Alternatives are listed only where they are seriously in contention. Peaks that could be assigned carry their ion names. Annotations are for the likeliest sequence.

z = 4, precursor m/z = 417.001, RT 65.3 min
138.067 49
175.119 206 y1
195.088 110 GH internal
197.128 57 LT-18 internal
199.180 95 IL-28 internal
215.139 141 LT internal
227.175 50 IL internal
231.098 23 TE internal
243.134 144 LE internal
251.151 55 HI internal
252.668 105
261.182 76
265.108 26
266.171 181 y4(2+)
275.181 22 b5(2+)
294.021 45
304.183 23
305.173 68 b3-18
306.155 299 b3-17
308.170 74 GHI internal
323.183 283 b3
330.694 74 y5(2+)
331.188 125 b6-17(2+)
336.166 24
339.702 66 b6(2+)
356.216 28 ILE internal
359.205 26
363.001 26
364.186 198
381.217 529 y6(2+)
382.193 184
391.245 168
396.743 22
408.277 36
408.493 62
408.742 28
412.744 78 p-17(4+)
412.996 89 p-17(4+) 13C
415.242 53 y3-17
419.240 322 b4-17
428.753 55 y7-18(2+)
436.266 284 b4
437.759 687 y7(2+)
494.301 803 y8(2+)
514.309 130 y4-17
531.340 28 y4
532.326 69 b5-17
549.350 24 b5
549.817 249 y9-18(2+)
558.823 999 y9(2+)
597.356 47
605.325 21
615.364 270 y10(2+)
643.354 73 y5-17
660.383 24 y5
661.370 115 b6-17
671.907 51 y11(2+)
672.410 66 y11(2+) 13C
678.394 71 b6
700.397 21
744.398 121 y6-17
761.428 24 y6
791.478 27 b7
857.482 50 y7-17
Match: KGHILELLTEVTRR (99%)
Modifications: none
Elemental formula: C73H129N23O21
Monoisotopic mass: 1663.9733 Da
Explained intensity: 86%
Cleavages seen: 9 of 13
Neutral mass: 1663.975 Da
Residues whose order the peaks leave open: K1-H3, V11-R13

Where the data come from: Sample source (organism): Homo sapiens. Cleavage enzyme: trypsin. These are HCD spectra.